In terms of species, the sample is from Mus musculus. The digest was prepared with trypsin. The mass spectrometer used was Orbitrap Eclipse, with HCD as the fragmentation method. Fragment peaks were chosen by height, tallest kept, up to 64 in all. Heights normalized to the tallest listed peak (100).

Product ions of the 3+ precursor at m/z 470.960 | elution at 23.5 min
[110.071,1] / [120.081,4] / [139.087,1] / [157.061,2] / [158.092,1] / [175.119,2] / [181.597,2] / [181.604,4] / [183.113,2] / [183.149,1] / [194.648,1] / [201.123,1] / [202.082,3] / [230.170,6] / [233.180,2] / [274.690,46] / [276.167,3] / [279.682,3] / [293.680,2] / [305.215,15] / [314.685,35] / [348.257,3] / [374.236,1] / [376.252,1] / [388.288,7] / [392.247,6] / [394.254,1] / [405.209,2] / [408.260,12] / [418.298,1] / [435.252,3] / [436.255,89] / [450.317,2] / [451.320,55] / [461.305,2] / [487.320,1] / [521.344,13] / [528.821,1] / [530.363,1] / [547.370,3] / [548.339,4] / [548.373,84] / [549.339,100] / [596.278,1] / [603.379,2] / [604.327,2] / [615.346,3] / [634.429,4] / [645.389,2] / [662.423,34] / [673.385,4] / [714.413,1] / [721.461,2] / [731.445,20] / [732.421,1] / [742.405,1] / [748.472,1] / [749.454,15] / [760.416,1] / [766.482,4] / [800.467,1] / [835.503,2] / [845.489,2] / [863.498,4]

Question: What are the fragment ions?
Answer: y1 451.320; y2 548.373; y2++ 274.690; b1 436.255; b2 549.339; b3 662.423; b4 749.454; b5 863.498; y2-H2O 530.363; y3-NH3 645.389; y4-NH3 732.421; b4-H2O 731.445; b5-H2O 845.489; a1 408.260; a2 521.344; a3 634.429; a4 721.461; a5 835.503; LS-H2O internal 183.113; LS internal 201.123; SN internal 202.082; whole tag 305.215

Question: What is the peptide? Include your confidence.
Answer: [TMTpro]-MILSNPK[TMTpro]
Match probability: 0.98

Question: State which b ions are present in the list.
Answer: b1, b2, b3, b4 and b5.

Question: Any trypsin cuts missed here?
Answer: None.

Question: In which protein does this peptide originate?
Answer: N-alpha-acetyltransferase 16, NatA auxiliary subunit (Naa16, Q9DBB4), residues 35 to 41.